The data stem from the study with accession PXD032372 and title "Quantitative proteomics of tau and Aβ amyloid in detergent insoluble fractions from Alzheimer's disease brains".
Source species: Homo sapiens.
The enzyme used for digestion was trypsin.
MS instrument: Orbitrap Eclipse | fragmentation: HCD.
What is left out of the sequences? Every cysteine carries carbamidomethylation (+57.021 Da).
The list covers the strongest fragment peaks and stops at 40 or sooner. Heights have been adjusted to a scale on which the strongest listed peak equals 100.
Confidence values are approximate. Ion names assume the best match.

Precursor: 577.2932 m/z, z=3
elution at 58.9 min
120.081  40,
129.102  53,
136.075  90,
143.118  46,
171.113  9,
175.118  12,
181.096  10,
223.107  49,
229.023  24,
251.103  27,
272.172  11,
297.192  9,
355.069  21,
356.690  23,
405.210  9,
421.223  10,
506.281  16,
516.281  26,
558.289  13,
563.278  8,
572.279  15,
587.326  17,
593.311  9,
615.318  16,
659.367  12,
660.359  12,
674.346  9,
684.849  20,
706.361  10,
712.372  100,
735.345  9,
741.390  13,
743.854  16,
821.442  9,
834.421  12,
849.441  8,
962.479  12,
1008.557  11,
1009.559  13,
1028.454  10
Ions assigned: 175.118 y1 +R | 272.172 y2 +P | 506.281 y4 +PH | 706.361 y6 +EA | 834.421 y7 +Q | 962.479 y8 +Q | 251.103 b2 +SY | 593.311 y10-18(2+) | 223.107 a2 | 405.210 int. LYQ | 136.075 imm Y
What it could be:
* SYLYQLQQEAPHPR (prob. 99%)
Monoisotopic mass: 1728.8584 Da
Precursor error: -0.3 ppm
Matched intensity: 31%
Bonds covered: 7 of 13
Protein match: N-chimaerin (CHN1, P15882)
Position in protein: 18-31
Species: Homo sapiens
Observed mass: 1728.858 Da
Order not shown by the fragments: S1-Y2, L3-L6, E9-A10, P11-H12